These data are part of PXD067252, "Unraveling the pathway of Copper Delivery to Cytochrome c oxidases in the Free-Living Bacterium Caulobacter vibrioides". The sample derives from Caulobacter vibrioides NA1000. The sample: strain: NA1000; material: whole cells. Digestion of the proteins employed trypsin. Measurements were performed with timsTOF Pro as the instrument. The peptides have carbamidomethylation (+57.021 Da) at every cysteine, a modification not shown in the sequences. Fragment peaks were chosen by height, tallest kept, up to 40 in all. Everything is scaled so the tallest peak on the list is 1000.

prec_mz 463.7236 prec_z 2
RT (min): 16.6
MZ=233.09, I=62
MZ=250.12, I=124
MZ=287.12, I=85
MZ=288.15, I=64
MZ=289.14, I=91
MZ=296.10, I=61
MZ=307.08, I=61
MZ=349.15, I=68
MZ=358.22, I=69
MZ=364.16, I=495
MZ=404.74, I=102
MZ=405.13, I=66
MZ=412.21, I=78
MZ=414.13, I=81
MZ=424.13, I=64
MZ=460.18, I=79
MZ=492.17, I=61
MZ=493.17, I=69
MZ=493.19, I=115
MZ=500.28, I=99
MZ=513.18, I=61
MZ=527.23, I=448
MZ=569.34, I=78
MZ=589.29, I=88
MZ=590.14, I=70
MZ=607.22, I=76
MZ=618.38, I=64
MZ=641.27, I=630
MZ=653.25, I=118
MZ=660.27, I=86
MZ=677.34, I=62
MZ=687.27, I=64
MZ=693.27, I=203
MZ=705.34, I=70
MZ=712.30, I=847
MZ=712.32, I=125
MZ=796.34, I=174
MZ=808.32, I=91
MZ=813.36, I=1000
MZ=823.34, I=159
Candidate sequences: {"LTANYCGK": "high, 99%"}
PTMs: only the fixed ones
Bonds covered: 5 of 7
Peaks accounted for:
364.16  y3
527.23  y4
641.27  y5
712.30  y6
813.36  y7
349.15  internal ANY